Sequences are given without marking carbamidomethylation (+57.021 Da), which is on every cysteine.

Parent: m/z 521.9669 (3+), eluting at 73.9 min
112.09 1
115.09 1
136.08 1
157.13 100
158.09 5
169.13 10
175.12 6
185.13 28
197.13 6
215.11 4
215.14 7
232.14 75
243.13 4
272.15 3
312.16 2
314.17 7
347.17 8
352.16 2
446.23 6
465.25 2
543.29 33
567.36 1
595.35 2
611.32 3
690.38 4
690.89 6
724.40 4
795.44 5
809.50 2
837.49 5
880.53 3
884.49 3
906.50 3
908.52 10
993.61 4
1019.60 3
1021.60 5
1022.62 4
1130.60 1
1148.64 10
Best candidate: AIEIPRDLLPVDGR, probability 99%
Modifications: none
Calculated mass: 1562.8780 Da
Error: +0.5 ppm
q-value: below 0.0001
Neutral mass: 1562.879 Da
Peak identities:
  112.09 immonium R-NH3
  157.13 a2
  158.09 y1-NH3
  169.13 internal PV-CO
  175.12 y1
  185.13 b2
  197.13 internal PV
  215.11 y2-NH3
  215.14 internal IE-CO
  232.14 y2
  243.13 internal IE
  272.15 y5^2
  312.16 internal PVD
  314.17 b3
  347.17 y3
  446.23 y4
  543.29 y5
  595.35 internal PRDLL
  690.38 y12^2
  690.89 y12^2 13C
  795.44 b7
  880.53 a8
  884.49 y8
  908.52 b8
  993.61 a9
  1021.60 b9

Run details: The specimen is from Microbacterium sp. Recorded for this sample: strain: HG3. Peptides were generated by digestion with trypsin. Recorded on Q Exactive HF.